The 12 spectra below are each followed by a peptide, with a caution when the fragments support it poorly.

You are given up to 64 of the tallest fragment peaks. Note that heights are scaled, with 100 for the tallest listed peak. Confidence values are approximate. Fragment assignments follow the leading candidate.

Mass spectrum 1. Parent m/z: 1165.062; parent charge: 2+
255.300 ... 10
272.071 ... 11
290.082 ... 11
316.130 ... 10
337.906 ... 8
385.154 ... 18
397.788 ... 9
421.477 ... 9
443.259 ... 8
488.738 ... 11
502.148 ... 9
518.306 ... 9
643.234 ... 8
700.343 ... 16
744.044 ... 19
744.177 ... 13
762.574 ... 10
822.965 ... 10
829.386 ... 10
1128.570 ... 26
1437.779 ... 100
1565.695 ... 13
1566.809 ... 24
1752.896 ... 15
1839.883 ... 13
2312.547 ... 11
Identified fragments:
272.071 b2-H2O
290.082 b2
316.130 internal WE
385.154 b3-H2O
700.343 y6
829.386 y7
1128.570 y10
1437.779 y13
1566.809 y14
1752.896 y15
Putative peptide: EC[Carbamidomethyl]LSSWEPLVSVLEAYYAGR, probability 0.90

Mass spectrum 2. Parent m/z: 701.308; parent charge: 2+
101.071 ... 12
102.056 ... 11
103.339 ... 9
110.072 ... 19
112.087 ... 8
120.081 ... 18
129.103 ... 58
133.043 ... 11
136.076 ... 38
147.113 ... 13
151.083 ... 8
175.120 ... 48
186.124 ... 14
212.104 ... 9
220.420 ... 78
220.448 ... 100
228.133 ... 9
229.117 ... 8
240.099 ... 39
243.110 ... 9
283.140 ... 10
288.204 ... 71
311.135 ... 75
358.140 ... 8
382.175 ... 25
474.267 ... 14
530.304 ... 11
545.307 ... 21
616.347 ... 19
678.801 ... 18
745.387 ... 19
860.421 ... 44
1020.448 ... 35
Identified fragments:
101.071 Imm-Q
102.056 Imm-E
112.087 Imm-R-NH3
133.043 Imm-C(cam)
175.120 y1
212.104 a2
229.117 internal DL
240.099 b2
283.140 a3
288.204 y2
311.135 b3
382.175 b4
474.267 y4
545.307 y5
616.347 y6
745.387 y7
860.421 y8
1020.448 y9
Putative peptide: [Gln->pyro-Glu]-QQAAC[Carbamidomethyl]DEAAADLR, probability 0.99

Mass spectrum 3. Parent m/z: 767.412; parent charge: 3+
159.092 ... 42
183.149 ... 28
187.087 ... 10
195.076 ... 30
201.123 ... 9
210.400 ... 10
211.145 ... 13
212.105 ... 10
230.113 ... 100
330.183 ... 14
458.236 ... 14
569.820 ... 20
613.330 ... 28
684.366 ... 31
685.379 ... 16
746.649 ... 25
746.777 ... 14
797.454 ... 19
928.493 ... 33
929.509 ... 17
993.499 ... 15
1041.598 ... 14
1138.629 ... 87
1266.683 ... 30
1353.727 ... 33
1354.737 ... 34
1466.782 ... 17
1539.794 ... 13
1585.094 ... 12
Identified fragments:
159.092 Imm-W
183.149 internal PI-CO
201.123 internal SL
211.145 internal PI
212.105 b2-H2O
230.113 b2
458.236 internal SLWA
569.820 y10^2+
613.330 y5
684.366 y6
797.454 y7
928.493 y8
1138.629 y10
1266.683 y12
1353.727 y13
1354.737 b13-H2O
1466.782 y14
Putative peptide: TQFSLWALSGAPIMLAHDITK, probability 0.90

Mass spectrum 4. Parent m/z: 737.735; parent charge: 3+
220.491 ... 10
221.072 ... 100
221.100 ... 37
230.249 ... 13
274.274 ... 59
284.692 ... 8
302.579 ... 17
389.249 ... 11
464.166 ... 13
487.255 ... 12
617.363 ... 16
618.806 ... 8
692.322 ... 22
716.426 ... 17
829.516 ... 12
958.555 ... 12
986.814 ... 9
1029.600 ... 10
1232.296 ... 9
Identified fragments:
389.249 y3
487.255 y4-NH3
617.363 y5
716.426 y6
829.516 y7
958.555 y8
1029.600 y9
Putative peptide: DSLGISDPNGILAEIVIDTIR, probability 0.90

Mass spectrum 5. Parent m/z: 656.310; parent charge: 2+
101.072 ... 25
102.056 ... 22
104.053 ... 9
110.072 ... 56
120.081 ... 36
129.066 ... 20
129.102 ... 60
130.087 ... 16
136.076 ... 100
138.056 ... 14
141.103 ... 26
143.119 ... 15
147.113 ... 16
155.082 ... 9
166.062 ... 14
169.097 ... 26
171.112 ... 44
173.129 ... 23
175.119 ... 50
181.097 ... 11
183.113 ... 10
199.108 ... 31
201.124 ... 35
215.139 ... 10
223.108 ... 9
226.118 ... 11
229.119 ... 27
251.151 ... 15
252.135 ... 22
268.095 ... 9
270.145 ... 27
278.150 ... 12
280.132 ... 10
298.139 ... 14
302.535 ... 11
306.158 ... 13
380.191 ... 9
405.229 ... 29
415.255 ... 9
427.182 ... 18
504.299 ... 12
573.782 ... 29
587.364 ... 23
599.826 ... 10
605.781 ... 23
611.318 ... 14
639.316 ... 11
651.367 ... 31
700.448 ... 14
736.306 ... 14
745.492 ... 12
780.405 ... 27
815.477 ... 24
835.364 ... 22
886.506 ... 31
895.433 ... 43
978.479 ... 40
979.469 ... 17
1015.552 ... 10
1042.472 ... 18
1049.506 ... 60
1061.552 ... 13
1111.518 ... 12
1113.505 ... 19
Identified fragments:
102.056 Imm-E
104.053 Imm-M
120.081 Imm-F
171.112 a2
175.119 y1
181.097 b2-H2O
199.108 b2
252.135 b3-H2O
270.145 b3
306.158 y2
405.229 y3
504.299 y4
573.782 y10-CH4SO^2+
605.781 y10^2+
651.367 y5
780.405 y6
895.433 y7
978.479 y8-CH4SO
1042.472 y8
1049.506 y9-CH4SO
1113.505 y9
Putative peptide: TPAM[Oxidation]DEFVVMR, probability 0.99

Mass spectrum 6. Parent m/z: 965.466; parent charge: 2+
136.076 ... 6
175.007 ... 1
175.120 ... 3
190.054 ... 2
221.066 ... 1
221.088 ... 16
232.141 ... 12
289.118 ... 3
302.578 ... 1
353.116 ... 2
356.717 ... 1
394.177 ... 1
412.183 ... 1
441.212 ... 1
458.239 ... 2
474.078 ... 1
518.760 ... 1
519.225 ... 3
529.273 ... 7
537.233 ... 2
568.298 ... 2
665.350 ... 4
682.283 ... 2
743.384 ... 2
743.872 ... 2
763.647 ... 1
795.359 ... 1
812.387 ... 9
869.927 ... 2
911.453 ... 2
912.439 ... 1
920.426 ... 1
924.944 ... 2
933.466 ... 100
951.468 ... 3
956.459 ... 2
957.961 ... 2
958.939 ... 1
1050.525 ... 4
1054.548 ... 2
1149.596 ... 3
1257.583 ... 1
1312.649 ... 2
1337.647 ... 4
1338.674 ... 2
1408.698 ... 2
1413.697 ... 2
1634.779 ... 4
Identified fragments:
136.076 Imm-Y
175.120 y1
190.054 b1
232.141 y2
289.118 b2-CH4SO
353.116 b2
441.212 y4-NH3
458.239 y4
529.273 y5
537.233 b4-CH4SO
665.350 y12^2+
795.359 y8-NH3
812.387 y8
933.466 parent-CH4SO^2+
951.468 y9-NH3
956.459 parent-H2O^2+
1050.525 y10-NH3
1149.596 y11-NH3
1312.649 y12-NH3
1337.647 b11-CH4SO
1408.698 b12-CH4SO
1413.697 y13-NH3
1634.779 b14-CH4SO
Putative peptide: [Acetyl]-M[Oxidation]YFTYVVRPGEAPEGR, probability 0.99

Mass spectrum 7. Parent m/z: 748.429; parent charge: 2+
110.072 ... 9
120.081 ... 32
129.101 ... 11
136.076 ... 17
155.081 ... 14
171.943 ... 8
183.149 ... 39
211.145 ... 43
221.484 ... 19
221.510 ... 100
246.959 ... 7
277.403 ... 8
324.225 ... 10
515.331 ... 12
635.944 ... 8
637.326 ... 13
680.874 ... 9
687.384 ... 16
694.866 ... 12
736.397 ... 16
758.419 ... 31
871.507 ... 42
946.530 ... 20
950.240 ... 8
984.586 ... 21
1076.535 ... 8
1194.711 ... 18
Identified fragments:
155.081 b2-H2O
515.331 y4
687.384 y6
758.419 y7
871.507 y8
984.586 y9
1194.711 y11
Putative peptide: ATEPLIIAGDLNLR, probability 0.90

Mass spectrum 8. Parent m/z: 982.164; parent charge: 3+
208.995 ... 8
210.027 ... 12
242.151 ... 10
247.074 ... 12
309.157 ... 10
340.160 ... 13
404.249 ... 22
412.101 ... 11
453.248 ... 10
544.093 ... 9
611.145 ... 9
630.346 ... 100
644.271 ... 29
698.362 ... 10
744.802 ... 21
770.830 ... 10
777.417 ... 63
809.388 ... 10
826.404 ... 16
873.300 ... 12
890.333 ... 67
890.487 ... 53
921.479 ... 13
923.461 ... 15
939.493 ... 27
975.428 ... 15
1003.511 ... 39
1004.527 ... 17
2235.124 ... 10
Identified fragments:
242.151 internal IQ
247.074 internal DM
309.157 internal PPN
404.249 y4
630.346 y6
644.271 internal PPNYGD
777.417 y7
809.388 b9-NH3
826.404 b9
890.487 y8
921.479 b10-H2O
939.493 b10
1003.511 y18^2+
Putative peptide: AGGEGVNIQLPPNYGDMDLILFPEGSLK, probability 0.60; or anything else, probability 0.40

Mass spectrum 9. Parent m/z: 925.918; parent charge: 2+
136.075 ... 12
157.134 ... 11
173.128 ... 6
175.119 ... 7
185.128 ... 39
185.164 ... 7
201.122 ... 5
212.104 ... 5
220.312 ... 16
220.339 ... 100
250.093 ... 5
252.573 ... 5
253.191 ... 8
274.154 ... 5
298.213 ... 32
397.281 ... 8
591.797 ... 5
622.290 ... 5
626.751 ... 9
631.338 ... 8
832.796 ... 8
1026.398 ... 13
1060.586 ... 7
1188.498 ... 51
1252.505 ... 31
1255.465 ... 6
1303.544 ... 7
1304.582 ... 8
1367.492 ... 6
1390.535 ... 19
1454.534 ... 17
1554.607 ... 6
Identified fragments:
157.134 a2
175.119 y1
185.128 b2
298.213 b3
397.281 b4
626.751 y11^2+
1026.398 y9
1188.498 y11-CH4SO
1252.505 y11
Putative peptide: ALLVSDPEC[Carbamidomethyl]DEAAASM[Oxidation]R, probability 0.90

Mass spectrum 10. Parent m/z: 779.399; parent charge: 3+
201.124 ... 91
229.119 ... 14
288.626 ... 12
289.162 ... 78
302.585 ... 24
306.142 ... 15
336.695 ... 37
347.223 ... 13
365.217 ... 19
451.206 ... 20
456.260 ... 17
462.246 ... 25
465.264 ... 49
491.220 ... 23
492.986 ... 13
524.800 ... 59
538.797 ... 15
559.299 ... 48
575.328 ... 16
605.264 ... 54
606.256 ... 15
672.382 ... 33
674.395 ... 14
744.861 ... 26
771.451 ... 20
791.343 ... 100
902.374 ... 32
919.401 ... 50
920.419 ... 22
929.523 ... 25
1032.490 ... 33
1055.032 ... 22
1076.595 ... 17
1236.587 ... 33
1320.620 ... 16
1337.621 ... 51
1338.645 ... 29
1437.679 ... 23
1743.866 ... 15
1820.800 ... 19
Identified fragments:
201.124 a2
229.119 b2
289.162 y2
365.217 internal PPAV
451.206 y7-H2O^2+
462.246 internal PAVGH
491.220 y4
559.299 internal PPAVGH
575.328 b6-H2O
605.264 y5
791.343 y6
902.374 y7-NH3
919.401 y7
1032.490 y8
1236.587 y10
1337.621 y11
1743.866 y15
Putative peptide: DLPPAVGHLVTGFLQWNSDNR, probability 0.99

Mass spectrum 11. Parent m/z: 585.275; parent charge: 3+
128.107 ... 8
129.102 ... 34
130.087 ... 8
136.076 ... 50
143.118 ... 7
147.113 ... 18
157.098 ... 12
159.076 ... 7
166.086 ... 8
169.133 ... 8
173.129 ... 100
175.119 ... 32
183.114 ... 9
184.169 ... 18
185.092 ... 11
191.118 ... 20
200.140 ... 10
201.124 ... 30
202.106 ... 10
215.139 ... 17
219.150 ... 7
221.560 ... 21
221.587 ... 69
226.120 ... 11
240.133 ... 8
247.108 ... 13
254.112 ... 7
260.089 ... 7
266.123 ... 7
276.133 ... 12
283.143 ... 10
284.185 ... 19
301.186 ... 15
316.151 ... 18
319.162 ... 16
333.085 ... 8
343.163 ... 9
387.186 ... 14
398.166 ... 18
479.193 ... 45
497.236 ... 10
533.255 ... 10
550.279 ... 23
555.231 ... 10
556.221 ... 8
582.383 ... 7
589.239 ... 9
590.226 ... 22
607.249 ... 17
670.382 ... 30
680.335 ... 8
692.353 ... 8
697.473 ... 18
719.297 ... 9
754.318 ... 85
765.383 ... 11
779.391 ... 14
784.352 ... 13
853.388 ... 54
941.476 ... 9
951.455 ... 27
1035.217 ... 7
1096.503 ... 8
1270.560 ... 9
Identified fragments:
129.102 y1-H2O
130.087 y1-NH3
147.113 y1
157.098 internal PS-CO
173.129 a2
183.114 b2-H2O
185.092 internal PS
201.124 b2
276.133 internal FQ
316.151 b3
319.162 y3
333.085 internal C[Carbamidomethyl]GD
343.163 internal APSS
387.186 b4
479.193 y4
589.239 y5-H2O
590.226 y5-NH3
607.249 y5
754.318 y6
784.352 b9-H2O
853.388 y7
1096.503 y10
1270.560 y12
Putative peptide: TVDAPSSGSVVFQC[Carbamidomethyl]GDK, probability 0.99

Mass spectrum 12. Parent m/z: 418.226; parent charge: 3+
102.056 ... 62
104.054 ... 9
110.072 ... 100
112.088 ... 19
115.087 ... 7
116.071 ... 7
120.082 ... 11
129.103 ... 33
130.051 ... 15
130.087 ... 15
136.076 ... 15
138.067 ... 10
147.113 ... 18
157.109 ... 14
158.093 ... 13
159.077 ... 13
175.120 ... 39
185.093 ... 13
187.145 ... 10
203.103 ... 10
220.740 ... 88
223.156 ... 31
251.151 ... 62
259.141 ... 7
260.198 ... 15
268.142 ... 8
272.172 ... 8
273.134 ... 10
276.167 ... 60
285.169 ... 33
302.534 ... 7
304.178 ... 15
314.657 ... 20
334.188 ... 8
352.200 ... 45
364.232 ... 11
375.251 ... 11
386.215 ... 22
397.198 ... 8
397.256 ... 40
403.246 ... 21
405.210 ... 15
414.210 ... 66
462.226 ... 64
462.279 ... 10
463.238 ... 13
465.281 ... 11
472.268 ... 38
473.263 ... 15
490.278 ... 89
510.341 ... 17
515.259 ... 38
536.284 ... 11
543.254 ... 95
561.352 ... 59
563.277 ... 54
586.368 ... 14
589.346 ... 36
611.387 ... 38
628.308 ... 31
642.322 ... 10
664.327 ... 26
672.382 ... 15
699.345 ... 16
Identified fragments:
102.056 Imm-E
112.088 Imm-R-NH3
120.082 Imm-F
157.109 y1-H2O
158.093 y1-NH3
175.120 y1
259.141 y2-NH3
273.134 y5-H2O^2+
276.167 y2
304.178 b2
375.251 a3
386.215 b3-NH3
403.246 b3
405.210 y3
472.268 b4-H2O
490.278 b4
561.352 a5
563.277 y5
589.346 b5
664.327 y6
672.382 b6-H2O
Putative peptide: RFVSVTTGETR, probability 0.99

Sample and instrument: The sample originates from Toxoplasma gondii RH. The study identifies interaction partners of the Toxoplasma gondii protein VMP1. Anti-HA immunoprecipitates from parasites expressing auxin-degradable, HA-tagged VMP1 (not treated with auxin) were compared with immunoprecipitates from the untagged parental line, in three experiments each. Tachyzoites lysed in NP-40 buffer; anti-HA immunoprecipitation with protein A/G magnetic beads; short SDS-PAGE, in-gel trypsin digestion; LC-MS/MS on Q Exactive HF with HCD fragmentation. Digestion of the proteins employed trypsin. How were the spectra acquired? On Q Exactive HF, using HCD.